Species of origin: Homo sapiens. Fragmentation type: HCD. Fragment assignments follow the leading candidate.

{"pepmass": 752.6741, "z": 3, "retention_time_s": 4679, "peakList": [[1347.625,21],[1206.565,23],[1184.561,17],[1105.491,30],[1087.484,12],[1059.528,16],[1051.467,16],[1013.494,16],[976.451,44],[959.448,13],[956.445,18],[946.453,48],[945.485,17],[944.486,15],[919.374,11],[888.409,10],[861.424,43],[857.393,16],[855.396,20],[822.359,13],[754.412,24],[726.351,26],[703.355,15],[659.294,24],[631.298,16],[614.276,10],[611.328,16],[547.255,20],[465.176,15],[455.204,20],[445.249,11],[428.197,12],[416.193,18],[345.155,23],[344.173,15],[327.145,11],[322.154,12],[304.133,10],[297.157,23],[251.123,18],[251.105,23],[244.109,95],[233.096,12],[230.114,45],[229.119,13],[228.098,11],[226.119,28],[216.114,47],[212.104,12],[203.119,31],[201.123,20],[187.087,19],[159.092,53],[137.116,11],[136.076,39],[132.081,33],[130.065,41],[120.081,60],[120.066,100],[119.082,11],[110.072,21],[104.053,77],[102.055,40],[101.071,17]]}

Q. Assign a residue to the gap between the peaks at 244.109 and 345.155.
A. The peaks are 101.046 apart, matching threonine (T) with residue mass 101.048.

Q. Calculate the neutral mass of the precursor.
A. Mass (neutral) 2255.000 Da, computed as (m/z − 1.00728) × 3.

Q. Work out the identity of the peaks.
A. 120.066 is y1 +T; 251.105 is y2 +M; 547.255 is y5 +PQA; 703.355 is y6 +R; 861.424 is y8 +GT; 976.451 is y9 +D; 1105.491 is y10 +E; 956.445 is y16(2+); 244.109 is b2 +GW; 345.155 is b3 +T; 659.294 is b5 +QW; 822.359 is b6 +Y; 855.396 is b14(2+); 102.055 is y1-H2O; 233.096 is y2-H2O; 304.133 is y3-H2O; 1087.484 is y10-H2O; 327.145 is b3-H2O; 455.204 is b4-H2O; 919.374 is b7-H2O; 216.114 is a2; 631.298 is a5; 201.123 is internal DL-CO; 212.104 is internal TQ-H2O; 226.119 is internal PQ; 229.119 is internal DL; 230.114 is internal TQ; 297.157 is internal PQA; 416.193 is internal WTQ; 428.197 is internal PQAM; 465.176 is internal WYD; 101.071 is imm. Q; 104.053 is imm. M; 136.076 is imm. Y; 159.092 is imm. W

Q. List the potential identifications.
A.
1. GWTQWYDLTEDGTRPQAMT [very strong, 99%]

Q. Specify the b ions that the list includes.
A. b2, b3, b5, b6 and b14.

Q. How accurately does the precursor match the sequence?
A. theoretical_mz=752.6724; error=+2.3 ppm.

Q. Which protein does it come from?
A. Extended synaptotagmin-2 (ESYT2, A0FGR8), residues 903 to 921.

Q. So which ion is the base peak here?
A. That's y1 at m/z 120.066, in other words the last residue (T), charge 1+.